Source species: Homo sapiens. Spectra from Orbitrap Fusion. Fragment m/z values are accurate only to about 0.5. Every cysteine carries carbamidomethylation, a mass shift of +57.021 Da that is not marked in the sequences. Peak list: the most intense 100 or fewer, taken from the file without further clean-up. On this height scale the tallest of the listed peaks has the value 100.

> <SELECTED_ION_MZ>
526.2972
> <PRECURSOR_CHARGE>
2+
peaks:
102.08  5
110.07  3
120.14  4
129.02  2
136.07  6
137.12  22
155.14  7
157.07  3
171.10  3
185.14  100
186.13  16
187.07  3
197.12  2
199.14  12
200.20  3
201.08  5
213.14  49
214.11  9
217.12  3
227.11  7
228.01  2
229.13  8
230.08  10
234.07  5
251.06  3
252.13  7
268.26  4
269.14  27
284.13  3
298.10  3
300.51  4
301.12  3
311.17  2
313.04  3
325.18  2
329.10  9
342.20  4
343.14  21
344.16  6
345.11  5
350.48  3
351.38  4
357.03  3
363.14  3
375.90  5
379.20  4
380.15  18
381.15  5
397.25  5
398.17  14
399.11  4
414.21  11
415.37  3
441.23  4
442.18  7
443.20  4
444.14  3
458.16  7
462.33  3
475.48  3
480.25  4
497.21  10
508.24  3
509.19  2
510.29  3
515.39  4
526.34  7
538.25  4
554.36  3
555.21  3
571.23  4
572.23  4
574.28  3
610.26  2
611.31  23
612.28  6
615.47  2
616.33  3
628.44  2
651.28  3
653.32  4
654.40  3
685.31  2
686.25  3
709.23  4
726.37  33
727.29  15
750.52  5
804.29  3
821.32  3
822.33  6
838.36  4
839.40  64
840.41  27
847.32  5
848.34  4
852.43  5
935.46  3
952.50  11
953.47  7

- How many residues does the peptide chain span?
  Peptide length = 9 residues.

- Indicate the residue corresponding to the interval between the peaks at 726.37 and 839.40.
  Between the peaks lies a gap of 113.03, matching leucine or isoleucine (L/I), for which the residue mass is 113.08.

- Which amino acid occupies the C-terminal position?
  Lysine (K).

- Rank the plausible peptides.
  VLLDNVENK[Label:13C(6)15N(2)] [confident, 99%]

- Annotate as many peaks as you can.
  137.12: y(1)-18; 155.14: y(1); 185.14: a(2); 213.14: b(2); 252.13: y(2)-17; 269.14: y(2); 380.15: y(3)-18; 398.17: y(3); 399.11: y(3) isotope; 441.23: b(4); 480.25: y(4)-17; 497.21: y(4); 538.25: b(5)-17; 611.31: y(5); 612.28: y(5) isotope; 726.37: y(6); 727.29: y(6) isotope; 839.40: y(7); 840.41: y(7) isotope; 935.46: y(8)-17; 952.50: y(8); 953.47: y(8) isotope

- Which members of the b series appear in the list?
  b2 and b4.

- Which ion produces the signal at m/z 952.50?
  You are looking at y(8) at m/z 952.50, which corresponds to the last 8 residues (LLDNVENK), charge 1+.